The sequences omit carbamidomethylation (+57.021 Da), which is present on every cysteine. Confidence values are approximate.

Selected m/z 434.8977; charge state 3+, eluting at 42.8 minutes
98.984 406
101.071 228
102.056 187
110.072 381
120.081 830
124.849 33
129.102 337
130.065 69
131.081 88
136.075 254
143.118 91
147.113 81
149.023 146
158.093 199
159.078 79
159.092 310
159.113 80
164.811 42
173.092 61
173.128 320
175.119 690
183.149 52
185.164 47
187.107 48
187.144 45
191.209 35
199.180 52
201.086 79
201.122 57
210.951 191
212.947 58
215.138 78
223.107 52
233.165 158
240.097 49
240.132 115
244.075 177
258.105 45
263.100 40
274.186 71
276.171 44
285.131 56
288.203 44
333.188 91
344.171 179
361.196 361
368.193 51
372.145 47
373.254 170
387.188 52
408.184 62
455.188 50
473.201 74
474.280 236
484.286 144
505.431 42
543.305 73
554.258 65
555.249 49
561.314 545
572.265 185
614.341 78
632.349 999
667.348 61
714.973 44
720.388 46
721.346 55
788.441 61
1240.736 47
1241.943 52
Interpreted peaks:
ion	m/z
y5	632.349
y1	175.119
y4	561.314
y2	361.196
int SL-CO	173.128
imm(W)	159.092
y3	474.280
imm(Q)	101.071
y1-NH3	158.093
imm(E)	102.056
b6	572.265
y2-NH3	344.171
b3-H2O	240.132
int SA-CO	131.081
a2	159.113
int AE	201.086
int SA	159.078
y5-H2O	614.341
y4-H2O	543.305
b6-H2O	554.258
y7	788.441
int AE-CO	173.092
int SL	201.122
b4	387.188
int EQ-H2O	240.097
b2	187.107
int EQ	258.105
Peptide call: VSAEQGVASLWR (confidence 0.99)
Modified residues: none; Molecular formula: C57H91N17O18; Precursor mass error: -1.2 ppm; Intensity explained: 52%; Cleavages seen: 9 of 11; Residues the ladder does not order: V1-S2, A3-E4

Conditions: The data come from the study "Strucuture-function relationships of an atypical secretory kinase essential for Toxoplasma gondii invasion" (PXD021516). organism=Toxoplasma gondii GT1. Proteolysis: trypsin. MS used: Q Exactive Plus.